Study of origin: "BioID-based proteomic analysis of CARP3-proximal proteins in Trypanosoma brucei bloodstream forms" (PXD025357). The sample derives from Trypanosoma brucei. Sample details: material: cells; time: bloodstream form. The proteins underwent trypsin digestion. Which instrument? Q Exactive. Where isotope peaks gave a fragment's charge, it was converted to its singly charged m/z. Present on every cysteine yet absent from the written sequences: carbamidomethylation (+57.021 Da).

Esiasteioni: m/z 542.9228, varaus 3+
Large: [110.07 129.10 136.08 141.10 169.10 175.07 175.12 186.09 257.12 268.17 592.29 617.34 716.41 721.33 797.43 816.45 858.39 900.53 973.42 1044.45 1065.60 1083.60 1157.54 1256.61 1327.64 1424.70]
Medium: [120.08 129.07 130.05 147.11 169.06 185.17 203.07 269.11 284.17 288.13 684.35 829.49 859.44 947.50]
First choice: DSPAVIADHESAQMR (99%)
Formula: C66H107N21O25S | Share of listed intensity explained: 58% | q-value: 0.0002 | Source protein: Heat shock protein, mitochondrial, putative (Tb11.02.0250, Q386P5) | Measured neutral mass: 1625.747 Da | Residues whose order the peaks leave open: D1-S2, S11-M14
Peak assignments: 1424.70 [y13] | 1157.54 [y10] | 1327.64 [y12] | 1256.61 [y11] | 1044.45 [y9] | 110.07 [imm. H] | 169.10 [int. PA] | 858.39 [y7] | 592.29 [y5] | 175.12 [y1] | 973.42 [y8] | 175.07 [a2] | 721.33 [y6] | 141.10 [int. PA-CO] | 268.17 [int. PAV] | 288.13 [y5-NH3^2+] | 203.07 [b2]